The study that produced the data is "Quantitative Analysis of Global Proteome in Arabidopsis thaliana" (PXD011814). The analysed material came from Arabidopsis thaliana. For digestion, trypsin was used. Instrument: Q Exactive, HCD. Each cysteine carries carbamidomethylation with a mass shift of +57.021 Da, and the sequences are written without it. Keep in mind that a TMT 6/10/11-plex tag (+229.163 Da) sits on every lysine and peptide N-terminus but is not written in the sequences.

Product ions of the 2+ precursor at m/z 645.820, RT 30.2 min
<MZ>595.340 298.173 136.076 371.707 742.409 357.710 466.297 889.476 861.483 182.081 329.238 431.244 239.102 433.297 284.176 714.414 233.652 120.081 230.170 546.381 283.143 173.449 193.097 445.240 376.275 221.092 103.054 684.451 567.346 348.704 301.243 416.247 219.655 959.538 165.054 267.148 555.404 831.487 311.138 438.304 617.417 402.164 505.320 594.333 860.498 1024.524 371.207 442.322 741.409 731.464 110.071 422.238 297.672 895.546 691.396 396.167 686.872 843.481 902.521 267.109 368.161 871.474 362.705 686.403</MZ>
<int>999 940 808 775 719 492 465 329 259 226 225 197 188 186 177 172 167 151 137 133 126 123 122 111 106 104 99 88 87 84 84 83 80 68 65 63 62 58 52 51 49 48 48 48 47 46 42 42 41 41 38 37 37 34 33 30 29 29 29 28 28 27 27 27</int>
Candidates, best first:
- VHEFFYGY, probability 99%
Modifications: only the fixed ones
Elemental formula: C62[13C]4H84N11[15N]O15
Backbone bonds with an ion: 7 of 7
Residues the ladder does not order: none
Fragment ions: 110.07 (imm H); 120.08 (imm F); 136.08 (imm Y); 182.08 (y1); 221.09 (y2-H2O); 230.17 (whole tag); 239.10 (y2); 267.11 (HE internal); 283.14 (FY-CO internal); 301.24 (a1); 311.14 (FY internal); 329.24 (b1); 362.71 (b4-H2O 2+); 368.16 (FYG internal); 371.71 (b4 2+); 402.16 (y3); 438.30 (a2); 445.24 (b5 2+); 466.30 (b2); 567.35 (a3); 595.34 (b3); 714.41 (a4); 742.41 (b4); 861.48 (a5); 871.47 (b5-H2O); 889.48 (b5)